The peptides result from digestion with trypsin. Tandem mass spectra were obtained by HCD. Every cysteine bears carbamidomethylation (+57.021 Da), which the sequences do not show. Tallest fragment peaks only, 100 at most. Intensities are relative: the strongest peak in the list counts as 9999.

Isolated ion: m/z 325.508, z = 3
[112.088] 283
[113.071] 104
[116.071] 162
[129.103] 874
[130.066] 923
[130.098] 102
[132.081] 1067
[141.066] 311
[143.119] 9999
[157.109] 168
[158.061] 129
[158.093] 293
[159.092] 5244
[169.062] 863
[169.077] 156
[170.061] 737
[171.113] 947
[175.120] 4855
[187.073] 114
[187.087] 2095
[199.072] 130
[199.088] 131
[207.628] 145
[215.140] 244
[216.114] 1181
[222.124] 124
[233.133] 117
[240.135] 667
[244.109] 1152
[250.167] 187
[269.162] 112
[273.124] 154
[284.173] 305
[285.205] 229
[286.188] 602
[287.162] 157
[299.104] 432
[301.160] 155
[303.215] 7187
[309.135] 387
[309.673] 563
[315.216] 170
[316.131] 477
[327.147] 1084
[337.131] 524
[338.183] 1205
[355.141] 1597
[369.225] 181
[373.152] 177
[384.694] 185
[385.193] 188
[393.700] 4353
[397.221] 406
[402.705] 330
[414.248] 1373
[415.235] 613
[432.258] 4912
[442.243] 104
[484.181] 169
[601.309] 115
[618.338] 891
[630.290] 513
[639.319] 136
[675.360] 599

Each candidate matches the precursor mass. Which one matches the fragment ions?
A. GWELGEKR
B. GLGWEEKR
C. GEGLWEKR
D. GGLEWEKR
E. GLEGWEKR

Answer: E
b and y ions with a match: 5 for A, 5 for B, 6 for C, 5 for D and 9 for E.

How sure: high, 99%
Peaks accounted for:
- a2, 143.119
- y2, 303.215
- imm. W, 159.092
- y3, 432.258
- y1, 175.120
- y6-H2O++, 393.700
- int. EGW-H2O, 355.141
- y3-H2O, 414.248
- y5++, 338.183
- int. GW-CO, 216.114
- int. GW, 244.109
- b2, 171.113
- y4, 618.338
- int. EG-H2O, 169.062
- y3-NH3, 415.235
- y2-NH3, 286.188
- y5, 675.360
- y4++, 309.673
- int. WE, 316.131
- y6++, 402.705
- y1-NH3, 158.093
- imm. R-NH3, 112.088
- y2-H2O, 285.205
- int. EGW, 373.152
- y1-H2O, 157.109
- y4-NH3++, 301.160
- y3-H2O++, 207.628
- y4-NH3, 601.309
- int. EG, 187.073